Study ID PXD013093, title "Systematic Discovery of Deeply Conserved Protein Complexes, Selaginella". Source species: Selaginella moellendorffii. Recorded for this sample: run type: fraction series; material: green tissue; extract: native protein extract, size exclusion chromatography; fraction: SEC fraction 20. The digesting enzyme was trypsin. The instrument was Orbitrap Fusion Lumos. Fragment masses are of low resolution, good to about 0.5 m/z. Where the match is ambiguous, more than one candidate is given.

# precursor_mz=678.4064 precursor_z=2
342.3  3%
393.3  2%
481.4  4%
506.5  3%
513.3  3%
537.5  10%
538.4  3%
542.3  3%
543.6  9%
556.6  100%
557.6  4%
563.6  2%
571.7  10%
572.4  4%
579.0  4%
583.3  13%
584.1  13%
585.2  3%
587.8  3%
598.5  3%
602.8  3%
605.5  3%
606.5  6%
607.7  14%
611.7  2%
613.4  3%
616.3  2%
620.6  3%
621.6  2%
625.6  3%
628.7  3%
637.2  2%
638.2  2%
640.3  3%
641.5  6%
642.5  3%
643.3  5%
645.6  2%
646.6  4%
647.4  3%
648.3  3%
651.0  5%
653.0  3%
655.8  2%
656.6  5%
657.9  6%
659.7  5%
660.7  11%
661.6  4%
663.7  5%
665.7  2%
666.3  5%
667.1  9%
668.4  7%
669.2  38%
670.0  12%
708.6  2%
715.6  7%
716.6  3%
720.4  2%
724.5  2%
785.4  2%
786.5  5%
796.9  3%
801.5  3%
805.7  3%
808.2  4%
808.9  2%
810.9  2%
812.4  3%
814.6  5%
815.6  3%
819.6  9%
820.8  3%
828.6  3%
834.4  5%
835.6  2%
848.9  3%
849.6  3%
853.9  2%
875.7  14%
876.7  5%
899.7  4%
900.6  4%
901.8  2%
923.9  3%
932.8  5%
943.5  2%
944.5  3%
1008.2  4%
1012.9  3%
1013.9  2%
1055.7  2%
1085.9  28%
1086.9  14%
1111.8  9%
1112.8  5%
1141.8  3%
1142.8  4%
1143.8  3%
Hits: {"AAQPLPQIPPPVK": 0.90}
Chemical formula: C64H106N16O16
Cleavages seen: 4 of 12
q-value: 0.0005
Stretches of unproven order: P4-L5, P6-I8, P9-K13
Fragment annotation:
m/z 537.5: y5
m/z 875.7: y8 +PQI
m/z 1085.9: y10 +PL
m/z 543.6: y10²⁺
m/z 607.7: y11²⁺ +Q
m/z 481.4: b5
m/z 819.6: b8 +PQI
m/z 669.2: parent-H2O²⁺
m/z 538.4: y5 13C
m/z 820.8: b8 13C
m/z 876.7: y8 13C
m/z 1086.9: y10 13C